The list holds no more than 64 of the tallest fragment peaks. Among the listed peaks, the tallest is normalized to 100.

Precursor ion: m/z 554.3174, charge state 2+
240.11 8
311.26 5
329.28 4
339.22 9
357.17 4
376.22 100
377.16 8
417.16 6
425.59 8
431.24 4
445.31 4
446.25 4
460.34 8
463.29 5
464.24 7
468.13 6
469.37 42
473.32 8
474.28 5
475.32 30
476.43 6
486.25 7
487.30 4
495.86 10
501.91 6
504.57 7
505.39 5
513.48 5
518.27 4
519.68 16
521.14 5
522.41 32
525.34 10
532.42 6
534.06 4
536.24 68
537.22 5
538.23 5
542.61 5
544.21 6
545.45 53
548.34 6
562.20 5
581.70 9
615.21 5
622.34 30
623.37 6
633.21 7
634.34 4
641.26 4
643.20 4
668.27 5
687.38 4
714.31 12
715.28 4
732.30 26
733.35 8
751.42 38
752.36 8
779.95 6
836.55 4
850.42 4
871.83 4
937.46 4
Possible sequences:
* VASVEM[Oxidation]VK[TMT6plex] (0.99)
Modifications: oxidation on M6 and a TMT 6/10/11-plex tag on K8
Mass error: -0.5 ppm
Bonds covered: 6 of 7
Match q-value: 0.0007
Taxon: Homo sapiens
Explained peaks:
b_3-H2O 240.11
b_4-H2O 339.22
b_4 357.17
y_1 376.22
y_1 isotope 377.16
b_5-H2O 468.13
y_6^2+ 469.37
y_2 475.32
y_2 isotope 476.43
b_5 486.25
y_7-H2O^2+ 495.86
prec-H2O^2+ 545.45
b_6-H2O 615.21
y_3 622.34
y_3 isotope 623.37
b_6 633.21
b_7-H2O 714.31
b_7-H2O isotope 715.28
b_7 732.30
y_4 751.42
y_4 isotope 752.36
y_5 850.42
y_6 937.46

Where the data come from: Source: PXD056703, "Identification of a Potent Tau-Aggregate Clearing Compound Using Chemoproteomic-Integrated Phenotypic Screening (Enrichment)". This one is from Homo sapiens. Live SH-SY5Y cells treated with probe (5 µM) ± competitor (25 µM) 30 min; lysis, CuAAC click to biotin-azide, MeOH/CHCl3 precipitation, reduction/alkylation, streptavidin enrichment, on-bead trypsin digestion, TMT labelling, fractionation; Orbitrap Fusion Lumos. Recorded for this sample: strain: SH-SY5Y; material: cell lysate; extract: streptavidin enrichment of probe-labelled proteins. For digestion, trypsin was used. The fragmentation method was CID, and the measurements were made on Orbitrap Fusion Lumos. Expect fragment mass errors of up to 0.5 m/z.